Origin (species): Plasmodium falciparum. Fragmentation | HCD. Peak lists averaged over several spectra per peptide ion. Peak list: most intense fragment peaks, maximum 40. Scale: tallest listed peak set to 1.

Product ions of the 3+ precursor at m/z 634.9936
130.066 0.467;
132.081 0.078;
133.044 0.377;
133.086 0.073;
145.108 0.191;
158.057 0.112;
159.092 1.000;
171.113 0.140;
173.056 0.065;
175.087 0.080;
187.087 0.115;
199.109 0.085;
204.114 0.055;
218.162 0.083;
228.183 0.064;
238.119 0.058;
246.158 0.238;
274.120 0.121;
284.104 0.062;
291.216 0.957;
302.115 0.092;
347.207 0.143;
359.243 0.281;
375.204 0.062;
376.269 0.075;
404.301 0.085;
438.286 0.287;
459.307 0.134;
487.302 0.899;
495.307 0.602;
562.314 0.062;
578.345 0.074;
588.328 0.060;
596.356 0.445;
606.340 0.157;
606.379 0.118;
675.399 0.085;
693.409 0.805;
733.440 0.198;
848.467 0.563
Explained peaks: immonium C(cam) (133.044), whole tag (145.108), immonium W (159.092), internal-PT-CO (171.113), internal-PT (199.109), a1 (218.162), b1 (246.158), y1 (291.216), y5^2+ (347.207), b2 (359.243), internal-QFV (375.204), y2 (438.286), a3 (459.307), b3 (487.302), y3 (495.307), y4-H2O (578.345), y4 (596.356), y5-H2O (675.399), y5 (693.409), b5 (733.440), b6 (848.467)
Peptide call: [iTRAQ4plex]-TIQFVDW[Oxidation]C[Carbamidomethyl]PTGFK[iTRAQ4plex]
Estimated confidence: 99%
PTMs: an iTRAQ 4-plex tag on the N-terminus, oxidation on W7, carbamidomethylation on C8 and an iTRAQ 4-plex tag on K13; Elemental formula: C83[13C]6H131N19[15N]2O23S; Share of listed intensity explained: 79%; Bonds covered: 10 of 12; Order not shown by the fragments: F4-V5, W7-C8